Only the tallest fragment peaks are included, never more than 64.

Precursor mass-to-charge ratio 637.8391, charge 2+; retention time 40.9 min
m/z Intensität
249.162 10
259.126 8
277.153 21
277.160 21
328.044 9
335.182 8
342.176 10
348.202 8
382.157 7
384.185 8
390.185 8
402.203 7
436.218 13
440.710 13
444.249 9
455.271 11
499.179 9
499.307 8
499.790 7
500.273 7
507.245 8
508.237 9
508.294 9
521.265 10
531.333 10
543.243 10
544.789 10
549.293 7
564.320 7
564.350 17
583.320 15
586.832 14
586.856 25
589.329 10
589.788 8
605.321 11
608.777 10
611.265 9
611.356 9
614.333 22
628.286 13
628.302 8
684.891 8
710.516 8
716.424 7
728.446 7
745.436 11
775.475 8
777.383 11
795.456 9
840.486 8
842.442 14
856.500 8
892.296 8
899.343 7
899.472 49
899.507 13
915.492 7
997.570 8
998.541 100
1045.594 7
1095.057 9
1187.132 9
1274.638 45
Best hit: YIVGDIDNIPR
Estimated probability: 0.99
Modifications: none; Monoisotopic mass: 1273.6667 Da; Precursor error: -2.4 ppm; Explained intensity: 28%; Cleavages seen: 5 of 10; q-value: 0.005; Precursor neutral mass: 1273.664 Da
Peaks accounted for: 499.307 is y4, 614.333 is y5, 842.442 is y7, 899.472 is y8, 998.541 is y9, 277.160 is b2, 249.162 is a2

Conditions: Sample organism: Arabidopsis thaliana. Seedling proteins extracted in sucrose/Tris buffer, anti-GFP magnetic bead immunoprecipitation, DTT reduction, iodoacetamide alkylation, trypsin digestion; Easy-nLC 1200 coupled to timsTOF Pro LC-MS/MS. Sample details: material: seedlings; time: 10 days; extract: anti-GFP immunoprecipitation. The digestion used trypsin. Instrument and fragmentation method: timsTOF Pro, CID.